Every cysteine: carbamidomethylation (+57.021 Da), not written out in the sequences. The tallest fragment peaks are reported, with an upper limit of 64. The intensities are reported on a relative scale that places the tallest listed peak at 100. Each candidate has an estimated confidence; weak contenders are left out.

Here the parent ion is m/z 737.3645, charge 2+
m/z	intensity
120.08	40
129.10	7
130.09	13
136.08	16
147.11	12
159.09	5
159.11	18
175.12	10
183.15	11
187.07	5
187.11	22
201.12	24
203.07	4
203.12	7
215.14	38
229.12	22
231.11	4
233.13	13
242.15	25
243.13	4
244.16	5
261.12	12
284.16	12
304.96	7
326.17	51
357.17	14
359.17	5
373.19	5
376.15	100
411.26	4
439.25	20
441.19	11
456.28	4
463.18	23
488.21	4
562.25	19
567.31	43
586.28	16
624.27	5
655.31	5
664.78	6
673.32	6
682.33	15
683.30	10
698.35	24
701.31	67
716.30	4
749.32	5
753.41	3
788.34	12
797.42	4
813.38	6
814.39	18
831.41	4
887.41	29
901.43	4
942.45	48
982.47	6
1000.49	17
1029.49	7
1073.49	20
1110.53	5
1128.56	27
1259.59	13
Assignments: 215.14 y2, 187.11 b2, 284.16 b3, 562.25 b5, 887.41 b8, 1000.49 b9, 1128.56 b10, 1259.59 b11, 797.42 y7-H2O, 982.47 b9-H2O, 1110.53 b10-H2O, 159.11 a2, 326.17 int DPL, 357.17 int DLQ, 359.17 int QMV, 373.19 int LQM, 376.15 int PYD, 439.25 int PLDL, 441.19 int DPLD, 463.18 int SPYD, 488.21 int DLQM, 567.31 int PLDLQ, 586.28 int PYDPL, 698.35 int PLDLQM, 701.31 int PYDPLD, 136.08 imm(Y)
Rank 1: VSPYDPLDLQMVP
Assignment confidence: firm, 99%
Chemical formula: C67H104N14O21S
Explained intensity: 59%
Backbone bonds with an ion: 7 of 12
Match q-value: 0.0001
Organism: Mus musculus
Precursor neutral mass: 1472.714 Da
Order not fixed by the main ion series: V1-S2, Y4-D5, P6-D8, V12-P13

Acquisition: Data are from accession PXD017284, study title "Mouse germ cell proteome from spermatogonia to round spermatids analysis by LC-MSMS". The sample was taken from Mus musculus. Sample conditions: material: male germ cells; fraction: fraction 1. Protease used: trypsin. Fragment spectra were generated by HCD and measured on Q Exactive HF.